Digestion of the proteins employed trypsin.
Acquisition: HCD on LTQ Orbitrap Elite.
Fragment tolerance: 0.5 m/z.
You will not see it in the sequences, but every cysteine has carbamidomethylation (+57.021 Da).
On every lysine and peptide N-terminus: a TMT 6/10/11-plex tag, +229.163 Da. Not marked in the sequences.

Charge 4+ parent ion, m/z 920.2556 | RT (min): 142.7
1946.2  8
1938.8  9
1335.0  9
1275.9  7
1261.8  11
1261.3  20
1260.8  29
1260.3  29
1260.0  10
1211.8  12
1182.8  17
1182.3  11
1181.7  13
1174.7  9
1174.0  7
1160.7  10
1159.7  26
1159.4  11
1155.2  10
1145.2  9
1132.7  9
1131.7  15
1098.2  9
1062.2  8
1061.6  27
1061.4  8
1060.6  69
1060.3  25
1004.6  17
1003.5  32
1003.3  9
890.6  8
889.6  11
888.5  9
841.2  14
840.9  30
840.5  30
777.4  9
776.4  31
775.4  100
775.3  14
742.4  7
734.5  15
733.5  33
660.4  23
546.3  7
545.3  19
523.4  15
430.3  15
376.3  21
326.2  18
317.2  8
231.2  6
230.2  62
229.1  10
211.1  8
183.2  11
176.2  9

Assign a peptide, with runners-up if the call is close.
1) SLDDDLDGVPLDATEDSKKNEPIFK 0.99

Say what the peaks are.
317.2 (b1), 376.3 (y1), 430.3 (b2), 523.4 (y2), 545.3 (b3), 546.3 (b3 isotope), 660.4 (b4), 733.5 (y4), 734.5 (y4 isotope), 775.4 (b5), 776.4 (b5 isotope), 840.9 (y16+++), 888.5 (b6), 889.6 (y9++), 1003.5 (b7), 1004.6 (b7 isotope), 1060.6 (b8), 1131.7 (a9), 1155.2 (y14++), 1159.7 (b9), 1160.7 (b9 isotope), 1211.8 (y15++), 1260.3 (y16++)

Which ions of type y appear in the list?
y1, y2, y4, y9, y14, y15 and y16.

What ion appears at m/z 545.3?
The ion at m/z 545.3 is b3, corresponding to the first 3 residues (SLD), charge 1+.

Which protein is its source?
U2 snRNP-associated SURP motif-containing protein (U2surp, Q6NV83), residues 731 to 755.